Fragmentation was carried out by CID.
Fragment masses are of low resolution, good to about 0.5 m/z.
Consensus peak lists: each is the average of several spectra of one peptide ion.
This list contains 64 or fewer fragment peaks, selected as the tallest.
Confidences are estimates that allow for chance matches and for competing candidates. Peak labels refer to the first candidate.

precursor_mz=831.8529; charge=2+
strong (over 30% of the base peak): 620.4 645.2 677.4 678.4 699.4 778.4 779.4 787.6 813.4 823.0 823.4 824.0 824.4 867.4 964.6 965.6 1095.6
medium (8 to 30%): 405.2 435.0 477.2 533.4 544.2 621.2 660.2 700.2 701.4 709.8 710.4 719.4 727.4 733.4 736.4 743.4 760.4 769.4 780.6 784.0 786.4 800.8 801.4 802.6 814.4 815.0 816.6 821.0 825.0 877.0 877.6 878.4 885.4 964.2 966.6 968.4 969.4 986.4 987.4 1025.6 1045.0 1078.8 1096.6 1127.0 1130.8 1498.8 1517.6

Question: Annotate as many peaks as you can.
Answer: 533.4 -> y5 | 620.4 -> y6 | 677.4 -> y7 | 778.4 -> y8 | 877.6 -> y9 | 964.6 -> y10 | 1095.6 -> y11 | 405.2 -> b3 | 699.4 -> b5 | 786.4 -> b6 | 885.4 -> b7 | 986.4 -> b8 | 867.4 -> b7-H2O | 968.4 -> b8-H2O | 823.0 -> p-H2O++ | 678.4 -> y7 isotope | 779.4 -> y8 isotope | 878.4 -> y9 isotope | 965.6 -> y10 isotope | 969.4 -> b8-H2O isotope | 987.4 -> b8 isotope | 1096.6 -> y11 isotope

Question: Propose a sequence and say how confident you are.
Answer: DEC(+57.02)YMSVTGSGDLTK (confidence 99%)

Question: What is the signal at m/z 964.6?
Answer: The ion observed at m/z 964.6 is y10. It represents the last 10 residues (SVTGSGDLTK), charge 1+.